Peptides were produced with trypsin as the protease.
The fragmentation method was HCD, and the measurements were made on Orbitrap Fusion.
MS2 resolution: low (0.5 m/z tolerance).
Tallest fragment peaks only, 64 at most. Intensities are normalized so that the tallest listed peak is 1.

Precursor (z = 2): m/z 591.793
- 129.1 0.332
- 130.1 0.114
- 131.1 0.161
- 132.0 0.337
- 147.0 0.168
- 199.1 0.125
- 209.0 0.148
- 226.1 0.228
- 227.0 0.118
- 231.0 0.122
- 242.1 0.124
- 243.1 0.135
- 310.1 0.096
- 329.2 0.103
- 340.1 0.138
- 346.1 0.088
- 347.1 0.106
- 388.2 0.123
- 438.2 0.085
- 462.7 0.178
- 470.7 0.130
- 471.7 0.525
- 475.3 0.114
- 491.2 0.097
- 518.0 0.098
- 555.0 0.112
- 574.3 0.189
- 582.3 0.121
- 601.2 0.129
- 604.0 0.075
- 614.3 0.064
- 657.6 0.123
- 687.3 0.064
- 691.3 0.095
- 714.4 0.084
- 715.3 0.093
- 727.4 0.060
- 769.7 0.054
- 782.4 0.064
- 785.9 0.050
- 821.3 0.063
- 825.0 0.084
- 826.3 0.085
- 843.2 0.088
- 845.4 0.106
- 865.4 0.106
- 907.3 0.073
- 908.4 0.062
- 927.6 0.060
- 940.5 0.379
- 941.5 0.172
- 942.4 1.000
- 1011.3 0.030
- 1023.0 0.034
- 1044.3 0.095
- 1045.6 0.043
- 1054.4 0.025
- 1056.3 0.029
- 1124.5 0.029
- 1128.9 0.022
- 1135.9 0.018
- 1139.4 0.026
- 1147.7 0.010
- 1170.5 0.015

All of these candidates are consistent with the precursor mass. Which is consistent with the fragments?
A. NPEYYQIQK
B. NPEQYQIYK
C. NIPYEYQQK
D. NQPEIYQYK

NQPEIYQYK, option D. Tally of matched b and y ions: 4 for A, 3 for B, 2 for C and 11 for D.

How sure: 99%
Peak labels: y1 +K 147.0, y2 +Y 310.1, y3 +Q 438.2, y4 +Y 601.2, y5 +I 714.4, y7 +PE 940.5, y7++ 470.7, b2 +NQ 243.1, b3 +P 340.1, b5 +EI 582.3, y1-H2O 129.1, b2-NH3 226.1, b6-H2O 727.4, a7 845.4, y7 M+1 941.5